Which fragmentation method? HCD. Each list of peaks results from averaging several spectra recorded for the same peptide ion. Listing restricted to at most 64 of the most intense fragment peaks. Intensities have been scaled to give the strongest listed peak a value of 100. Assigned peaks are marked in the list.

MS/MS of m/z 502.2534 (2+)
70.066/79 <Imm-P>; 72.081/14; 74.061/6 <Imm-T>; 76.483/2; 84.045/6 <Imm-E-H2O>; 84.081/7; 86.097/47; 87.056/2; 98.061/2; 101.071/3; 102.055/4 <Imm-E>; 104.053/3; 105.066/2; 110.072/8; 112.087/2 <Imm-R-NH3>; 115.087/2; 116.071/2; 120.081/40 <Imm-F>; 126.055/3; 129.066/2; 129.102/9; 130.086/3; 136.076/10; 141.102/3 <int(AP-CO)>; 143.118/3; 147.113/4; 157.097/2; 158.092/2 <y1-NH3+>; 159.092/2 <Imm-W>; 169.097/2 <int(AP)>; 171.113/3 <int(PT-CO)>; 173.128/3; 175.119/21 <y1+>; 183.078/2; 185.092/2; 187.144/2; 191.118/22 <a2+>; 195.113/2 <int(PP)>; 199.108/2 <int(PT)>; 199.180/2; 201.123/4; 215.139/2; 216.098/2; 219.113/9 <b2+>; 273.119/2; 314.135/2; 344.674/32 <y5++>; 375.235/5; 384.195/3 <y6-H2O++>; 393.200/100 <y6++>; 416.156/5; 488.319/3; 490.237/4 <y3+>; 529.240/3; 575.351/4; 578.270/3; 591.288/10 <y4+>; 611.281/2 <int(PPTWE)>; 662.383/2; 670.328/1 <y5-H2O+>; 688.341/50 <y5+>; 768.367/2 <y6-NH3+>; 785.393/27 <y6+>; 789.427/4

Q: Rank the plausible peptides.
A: FAPPTWER
Certainty: very strong
Close rivals: none

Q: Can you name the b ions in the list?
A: b2.